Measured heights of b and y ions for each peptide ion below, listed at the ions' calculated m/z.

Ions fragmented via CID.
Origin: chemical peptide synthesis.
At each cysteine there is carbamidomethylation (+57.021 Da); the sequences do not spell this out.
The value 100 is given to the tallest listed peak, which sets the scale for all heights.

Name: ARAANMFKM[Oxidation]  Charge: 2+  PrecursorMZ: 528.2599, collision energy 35
166.053	22	y1
228.146	2	b2
294.148	13	y2
299.183	2	b3
308.155	1	b6^2+
343.654	1	y5^2+
370.220	4	b4
379.172	1	y6^2+
381.689	3	b7^2+
414.691	1	y7^2+
441.217	8	y3
445.737	14	b8^2+
484.263	10	b5
492.741	2	y8^2+
572.257	4	y4
615.303	31	b6
686.300	2	y5
757.337	1	y6
762.372	100	b7
828.374	5	y7
890.466	63	b8

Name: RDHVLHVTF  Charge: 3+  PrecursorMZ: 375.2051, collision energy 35
166.086	56	y1
205.101	6	b3^2+
252.134	1	y4^2+
254.635	7	b4^2+
267.134	33	y2
272.135	4	b2
308.676	4	y5^2+
311.177	8	b5^2+
358.211	14	y6^2+
366.202	28	y3
379.706	41	b6^2+
409.194	17	b3
426.740	2	y7^2+
429.241	74	b7^2+
479.764	100	b8^2+
484.253	1	y8^2+
503.261	1	y4
508.263	4	b4
616.345	5	y5
621.347	12	b5
715.414	2	y6
758.406	3	b6
857.474	1	b7

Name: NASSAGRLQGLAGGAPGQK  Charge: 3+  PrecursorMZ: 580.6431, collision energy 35
186.087	7	b2
215.126	1	y4^2+
273.119	2	b3
275.171	1	y2
307.666	1	y7^2+
332.193	1	y3
343.185	5	y8^2+
360.151	1	b4
379.201	2	b8^2+
399.727	3	y9^2+
428.238	3	y10^2+
429.246	22	y4
431.188	4	b5
443.230	9	b9^2+
471.741	6	b10^2+
488.210	2	b6
492.267	4	y11^2+
500.283	8	y5
528.283	44	b11^2+
548.809	6	y12^2+
557.304	31	y6
563.802	85	b12^2+
592.313	21	b13^2+
614.326	100	y7
620.823	9	b14^2+
644.311	2	b7
655.370	28	y14^2+
656.342	47	b15^2+
685.363	42	y8
690.889	18	y15^2+
704.868	1	b16^2+
733.379	1	b17^2+
734.405	60	y16^2+
757.395	5	b8
777.921	91	y17^2+
797.408	7	b18^2+
798.447	4	y9
813.440	1	y18^2+
855.468	8	y10
885.454	3	b9
942.475	3	b10
983.527	1	y11
1055.559	1	b11
1096.611	1	y12
1126.596	1	b12
1311.676	1	b15

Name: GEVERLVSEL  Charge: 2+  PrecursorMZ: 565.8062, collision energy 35
187.071	2	b2
261.145	4	y2
286.140	2	b3
286.145	2	b5^2+
342.687	1	b6^2+
348.177	38	y3
392.222	2	b7^2+
415.182	2	b4
423.240	1	y7^2+
435.738	2	b8^2+
447.245	6	y4
472.774	8	y8^2+
500.259	38	b9^2+
537.295	2	y9^2+
571.283	4	b5
684.367	13	b6
716.430	4	y6
783.436	100	b7
845.473	6	y7
870.468	16	b8
944.541	4	y8
999.511	13	b9
1073.584	1	y9

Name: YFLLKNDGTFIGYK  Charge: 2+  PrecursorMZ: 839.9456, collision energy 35
310.176	3	y2
311.139	22	b2
367.198	18	y3
393.213	1	y7^2+
424.223	35	b3
476.250	4	b8^2+
480.282	9	y4
507.748	3	y9^2+
537.307	10	b4
571.796	15	y10^2+
600.308	5	b10^2+
627.350	14	y5
628.338	31	y11^2+
665.402	12	b5
684.880	54	y12^2+
685.361	54	b12^2+
728.398	6	y6
758.414	16	y13^2+
779.445	20	b6
785.419	54	y7
894.472	27	b7
900.446	20	y8
951.493	6	b8
1014.489	100	y9
1052.541	7	b9
1142.584	66	y10
1199.609	5	b10
1255.668	17	y11
1312.694	16	b11
1368.752	10	y12
1369.715	9	b12
1515.821	5	y13
1532.778	10	b13

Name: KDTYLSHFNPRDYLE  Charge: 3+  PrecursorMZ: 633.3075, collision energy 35
244.129	1	b2
261.145	2	y2
311.166	1	b5^2+
345.177	1	b3
348.172	1	y5^2+
396.698	1	y6^2+
423.211	9	b7^2+
424.208	4	y3
453.719	1	y7^2+
496.745	6	b8^2+
508.240	1	b4
527.254	3	y8^2+
553.767	13	b9^2+
595.783	6	y9^2+
602.293	2	b10^2+
621.324	17	b5
639.299	2	y10^2+
680.344	3	b11^2+
695.336	4	y5
695.841	4	y11^2+
708.356	4	b6
737.857	14	b12^2+
777.373	5	y12^2+
792.389	23	y6
819.389	24	b13^2+
827.897	46	y13^2+
845.415	9	b7
875.931	75	b14^2+
885.410	100	y14^2+
906.432	22	y7
992.484	1	b8
1053.500	12	y8
1106.526	1	b9
1190.559	1	y9
1203.579	1	b10
1277.591	1	y10
1390.675	1	y11
1553.738	1	y12

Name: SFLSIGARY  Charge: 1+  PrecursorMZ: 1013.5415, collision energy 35
338.182	3	y2
348.192	7	b3
409.219	2	y3
435.224	10	b4
466.241	8	y4
548.308	3	b5
579.325	12	y5
605.329	1	b6
666.357	11	y6
676.366	5	b7
779.441	10	y7
832.468	100	b8
926.509	4	y8